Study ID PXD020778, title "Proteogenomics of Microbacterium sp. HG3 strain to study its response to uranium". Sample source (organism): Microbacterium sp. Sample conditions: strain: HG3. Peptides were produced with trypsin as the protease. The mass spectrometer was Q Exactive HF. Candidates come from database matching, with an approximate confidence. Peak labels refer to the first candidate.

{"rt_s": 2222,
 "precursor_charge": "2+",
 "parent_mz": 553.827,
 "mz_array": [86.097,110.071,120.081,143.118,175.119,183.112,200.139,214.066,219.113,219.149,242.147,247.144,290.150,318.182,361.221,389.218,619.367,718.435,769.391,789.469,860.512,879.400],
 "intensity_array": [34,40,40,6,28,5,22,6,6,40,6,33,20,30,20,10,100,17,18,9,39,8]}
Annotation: 175.119 y1 +R, 619.367 y5, 718.435 y6 +V, 789.469 y7 +A, 860.512 y8 +A, 247.144 b2 +VF, 318.182 b3 +A, 389.218 b4 +A, 219.149 a2, 361.221 a4, 219.113 int(FA), 290.150 int(FAA), 86.097 immonium L/I, 110.071 immonium H, 120.081 immonium F
Likeliest peptide: VFAAVPPLHR (confidence 0.99)
Modified residues: none | Chemical formula: C53H83N15O11 | Calculated mass: 1105.6396 Da | Matched intensity: 87% | Bond coverage: 5 of 9 | Neutral mass: 1105.639 Da | Order not fixed by the main ion series: V1-F2, P6-H9